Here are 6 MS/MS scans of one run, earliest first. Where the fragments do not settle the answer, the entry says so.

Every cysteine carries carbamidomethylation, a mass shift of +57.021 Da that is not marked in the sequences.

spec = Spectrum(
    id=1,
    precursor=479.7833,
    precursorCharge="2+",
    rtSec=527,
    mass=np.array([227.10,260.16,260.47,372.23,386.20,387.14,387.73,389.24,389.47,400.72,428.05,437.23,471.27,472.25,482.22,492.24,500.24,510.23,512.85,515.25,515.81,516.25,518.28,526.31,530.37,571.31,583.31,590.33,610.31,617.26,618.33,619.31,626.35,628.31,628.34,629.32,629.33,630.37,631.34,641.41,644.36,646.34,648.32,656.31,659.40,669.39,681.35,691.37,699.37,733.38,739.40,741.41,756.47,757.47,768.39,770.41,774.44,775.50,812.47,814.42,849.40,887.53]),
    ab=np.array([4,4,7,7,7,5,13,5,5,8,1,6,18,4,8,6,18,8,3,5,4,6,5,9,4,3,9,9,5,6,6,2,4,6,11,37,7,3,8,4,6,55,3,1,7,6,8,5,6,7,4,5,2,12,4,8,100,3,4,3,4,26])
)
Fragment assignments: 774.44 (y6) | 646.34 (y5) | 629.32 (y5-NH3) | 887.53 (y7) | 471.27 (precursor-NH3++) | 387.73 (y6++) | 628.34 (y5-H2O) | 681.35 (b6-H2O) | 699.37 (b6) | 518.28 (y4) | 515.25 (internal-KQEE) | 389.24 (y3)
First choice: AIKQEEIK (confidence 95%)

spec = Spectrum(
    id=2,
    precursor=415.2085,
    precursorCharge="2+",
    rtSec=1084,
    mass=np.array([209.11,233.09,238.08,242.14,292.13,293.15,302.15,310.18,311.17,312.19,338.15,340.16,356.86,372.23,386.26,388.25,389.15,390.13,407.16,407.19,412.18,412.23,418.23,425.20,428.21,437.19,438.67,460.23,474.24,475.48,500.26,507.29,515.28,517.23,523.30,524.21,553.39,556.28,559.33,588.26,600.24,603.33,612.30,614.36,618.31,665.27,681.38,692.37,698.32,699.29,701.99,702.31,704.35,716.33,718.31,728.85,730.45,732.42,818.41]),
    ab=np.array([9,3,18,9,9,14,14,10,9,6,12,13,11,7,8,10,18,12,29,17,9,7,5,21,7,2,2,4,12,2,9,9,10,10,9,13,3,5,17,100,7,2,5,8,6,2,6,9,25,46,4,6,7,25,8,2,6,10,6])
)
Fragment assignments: none made
First choice: no peptide assigned

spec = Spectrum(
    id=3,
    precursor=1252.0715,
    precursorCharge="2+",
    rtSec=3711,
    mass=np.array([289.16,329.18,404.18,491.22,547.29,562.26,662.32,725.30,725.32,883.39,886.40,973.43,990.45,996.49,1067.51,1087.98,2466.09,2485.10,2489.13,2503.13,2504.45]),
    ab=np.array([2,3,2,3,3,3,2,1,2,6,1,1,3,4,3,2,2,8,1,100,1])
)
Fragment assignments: 2503.13 (precursor) | 562.26 (b5) | 1067.51 (y8)
First choice: AKQSM[Oxidation]DWIAQNM[Oxidation]QGWFNYPR (confidence 50%) or TNIFADDNVSSSNAALGTYASNNR selected as M+1 (confidence 15%)
Another sequence also explains some of the peaks.

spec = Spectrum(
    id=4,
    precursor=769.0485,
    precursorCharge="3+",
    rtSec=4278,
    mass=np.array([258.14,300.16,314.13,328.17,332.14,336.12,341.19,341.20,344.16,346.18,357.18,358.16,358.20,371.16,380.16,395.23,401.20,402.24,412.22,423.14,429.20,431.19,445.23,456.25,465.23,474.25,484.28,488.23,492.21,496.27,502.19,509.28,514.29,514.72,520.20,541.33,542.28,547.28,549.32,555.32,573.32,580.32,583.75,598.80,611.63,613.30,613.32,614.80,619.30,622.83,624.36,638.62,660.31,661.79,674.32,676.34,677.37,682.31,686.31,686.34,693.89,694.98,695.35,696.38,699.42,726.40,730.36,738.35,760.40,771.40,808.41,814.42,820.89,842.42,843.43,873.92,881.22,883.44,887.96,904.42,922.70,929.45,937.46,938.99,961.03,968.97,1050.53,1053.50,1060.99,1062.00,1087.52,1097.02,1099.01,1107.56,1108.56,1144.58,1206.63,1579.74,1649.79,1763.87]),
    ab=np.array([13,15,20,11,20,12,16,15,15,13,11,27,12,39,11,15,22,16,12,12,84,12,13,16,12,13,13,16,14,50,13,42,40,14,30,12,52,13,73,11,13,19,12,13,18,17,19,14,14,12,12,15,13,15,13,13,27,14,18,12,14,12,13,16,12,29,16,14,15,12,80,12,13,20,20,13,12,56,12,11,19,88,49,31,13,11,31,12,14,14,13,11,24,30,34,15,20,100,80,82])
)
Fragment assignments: none made
First choice: unidentified

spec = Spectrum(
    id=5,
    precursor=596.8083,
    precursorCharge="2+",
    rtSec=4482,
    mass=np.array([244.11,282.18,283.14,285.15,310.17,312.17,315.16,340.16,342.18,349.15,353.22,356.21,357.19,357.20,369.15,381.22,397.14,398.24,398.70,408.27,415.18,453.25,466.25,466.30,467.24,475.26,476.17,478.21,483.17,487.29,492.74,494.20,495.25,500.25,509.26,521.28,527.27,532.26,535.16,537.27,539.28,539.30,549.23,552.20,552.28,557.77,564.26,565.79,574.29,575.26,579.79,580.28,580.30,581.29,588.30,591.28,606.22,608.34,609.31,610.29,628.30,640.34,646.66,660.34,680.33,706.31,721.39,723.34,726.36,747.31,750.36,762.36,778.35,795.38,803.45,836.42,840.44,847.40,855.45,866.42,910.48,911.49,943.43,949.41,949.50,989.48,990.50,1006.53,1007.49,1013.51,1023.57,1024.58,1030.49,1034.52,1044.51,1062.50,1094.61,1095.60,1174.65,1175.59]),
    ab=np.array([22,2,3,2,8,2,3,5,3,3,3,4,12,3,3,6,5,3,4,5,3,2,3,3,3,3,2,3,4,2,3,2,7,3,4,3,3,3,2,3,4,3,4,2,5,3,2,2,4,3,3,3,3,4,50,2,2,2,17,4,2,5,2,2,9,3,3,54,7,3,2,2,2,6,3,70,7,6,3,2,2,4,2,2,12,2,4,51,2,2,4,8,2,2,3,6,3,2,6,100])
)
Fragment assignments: none made
First choice: no peptide assigned

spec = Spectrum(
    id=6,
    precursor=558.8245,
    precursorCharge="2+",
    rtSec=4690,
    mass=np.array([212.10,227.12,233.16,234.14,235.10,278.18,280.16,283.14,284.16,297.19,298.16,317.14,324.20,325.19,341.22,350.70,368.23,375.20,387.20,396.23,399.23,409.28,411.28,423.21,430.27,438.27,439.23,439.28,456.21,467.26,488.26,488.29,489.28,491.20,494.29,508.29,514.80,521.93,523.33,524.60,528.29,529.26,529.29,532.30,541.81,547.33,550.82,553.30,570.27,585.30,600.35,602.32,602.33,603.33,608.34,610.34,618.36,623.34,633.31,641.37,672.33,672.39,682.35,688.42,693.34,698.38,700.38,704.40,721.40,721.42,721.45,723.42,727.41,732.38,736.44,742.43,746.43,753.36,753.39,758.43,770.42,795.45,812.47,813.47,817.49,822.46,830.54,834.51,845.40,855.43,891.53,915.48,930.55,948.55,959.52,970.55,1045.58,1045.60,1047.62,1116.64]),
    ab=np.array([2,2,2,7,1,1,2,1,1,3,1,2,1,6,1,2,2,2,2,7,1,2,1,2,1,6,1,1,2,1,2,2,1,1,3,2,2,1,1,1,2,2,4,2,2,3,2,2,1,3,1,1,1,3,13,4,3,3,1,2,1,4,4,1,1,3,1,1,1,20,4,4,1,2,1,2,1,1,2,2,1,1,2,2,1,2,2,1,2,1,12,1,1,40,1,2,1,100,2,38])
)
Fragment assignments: none made
First choice: none found

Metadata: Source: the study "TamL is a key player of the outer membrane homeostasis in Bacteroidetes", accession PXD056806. Sample source (organism): Flavobacterium johnsoniae. Experimental condition: medium: CYE medium. Protease: trypsin. Instrument used: timsTOF Pro.